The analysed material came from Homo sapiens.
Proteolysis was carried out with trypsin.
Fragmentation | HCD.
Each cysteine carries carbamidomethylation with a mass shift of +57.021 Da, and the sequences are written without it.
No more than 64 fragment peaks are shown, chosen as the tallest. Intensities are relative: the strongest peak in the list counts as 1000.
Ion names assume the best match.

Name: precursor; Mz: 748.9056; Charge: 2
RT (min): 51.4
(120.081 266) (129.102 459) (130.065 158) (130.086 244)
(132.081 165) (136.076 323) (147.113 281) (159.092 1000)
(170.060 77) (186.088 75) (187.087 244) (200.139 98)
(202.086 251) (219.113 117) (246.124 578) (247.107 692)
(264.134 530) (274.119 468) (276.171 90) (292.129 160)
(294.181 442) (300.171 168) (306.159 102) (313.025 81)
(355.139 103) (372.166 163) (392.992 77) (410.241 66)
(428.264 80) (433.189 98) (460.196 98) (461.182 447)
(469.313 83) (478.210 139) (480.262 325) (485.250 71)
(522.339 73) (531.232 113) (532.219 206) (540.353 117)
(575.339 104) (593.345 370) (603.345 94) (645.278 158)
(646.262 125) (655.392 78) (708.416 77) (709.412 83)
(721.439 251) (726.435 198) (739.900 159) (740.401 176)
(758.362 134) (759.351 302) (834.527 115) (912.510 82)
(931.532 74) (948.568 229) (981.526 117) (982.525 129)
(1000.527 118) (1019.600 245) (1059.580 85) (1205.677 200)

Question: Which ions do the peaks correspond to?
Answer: 147.113 = y1; 294.181 = y2; 480.262 = y3; 593.345 = y4; 721.439 = y5; 834.527 = y6; 948.568 = y7; 1019.600 = y8; 1205.677 = y9; 603.345 = y9++; 292.129 = b2; 478.210 = b3; 129.102 = y1-H2O; 130.086 = y1-NH3; 276.171 = y2-H2O; 931.532 = y7-NH3; 274.119 = b2-H2O; 460.196 = b3-H2O; 461.182 = b3-NH3; 531.232 = b4-H2O; 532.219 = b4-NH3; 645.278 = b5-H2O; 646.262 = b5-NH3; 758.362 = b6-H2O; 759.351 = b6-NH3; 1000.527 = b8-NH3; 264.134 = a2; 739.900 = precursor-H2O++; 740.401 = precursor-NH3++; 186.088 = internal-AN; 300.171 = internal-LW; 372.166 = internal-WAN; 428.264 = internal-KLW; 469.313 = internal-NLKL; 485.250 = internal-WANL; 120.081 = imm. F; 136.076 = imm. Y; 159.092 = imm. W

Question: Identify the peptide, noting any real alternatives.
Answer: QYWANLKLWFK (confidence 99%)

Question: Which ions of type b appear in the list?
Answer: b2 and b3.

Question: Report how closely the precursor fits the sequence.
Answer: Since the calculated m/z is 748.9061, the error works out to -0.6 ppm.